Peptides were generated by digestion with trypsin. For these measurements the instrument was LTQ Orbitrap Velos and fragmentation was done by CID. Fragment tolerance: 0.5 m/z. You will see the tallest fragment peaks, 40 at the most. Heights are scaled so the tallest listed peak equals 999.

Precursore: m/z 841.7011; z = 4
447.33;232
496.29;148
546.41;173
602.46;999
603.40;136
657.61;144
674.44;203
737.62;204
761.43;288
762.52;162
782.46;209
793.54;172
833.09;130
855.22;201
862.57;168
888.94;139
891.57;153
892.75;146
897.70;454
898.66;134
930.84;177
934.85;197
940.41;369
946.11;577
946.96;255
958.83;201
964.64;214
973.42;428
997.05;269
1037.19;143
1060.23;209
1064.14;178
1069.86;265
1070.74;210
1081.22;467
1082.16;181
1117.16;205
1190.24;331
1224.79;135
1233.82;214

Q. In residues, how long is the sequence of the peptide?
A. 22 amino acid residues.

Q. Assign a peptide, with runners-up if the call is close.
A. [+229.1629]-EQFK[+229.1629]PDMTQVLDC[+125.0477]IFSHSQVAK[+229.1629]
Match confidence: 99%

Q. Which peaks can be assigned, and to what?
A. b6^2 602.46, b12^2 946.11, y16^2 1081.22, b18^3 897.70, b20^3 973.42, b19^3 940.41, b15^2 1190.24, y5 761.43, y2 447.33, b16^2 1233.82, b13^2 1060.23, b9^2 782.46, y10^2 737.62, y4 674.44, y3 546.41, y5 iso1 762.52, b4^2 496.29, b11^2 888.94, b16-H2O^2 1224.79

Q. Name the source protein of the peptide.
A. Acetyl-CoA carboxylase 2 (Acacb, E9Q4Z2), residues 1148 to 1169.

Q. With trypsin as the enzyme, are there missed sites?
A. None were missed.

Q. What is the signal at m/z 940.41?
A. The ion b19^3 gives the peak at m/z 940.41; it corresponds to the first 19 residues (EQFKPDMTQVLDCIFSHSQ), charge 3+.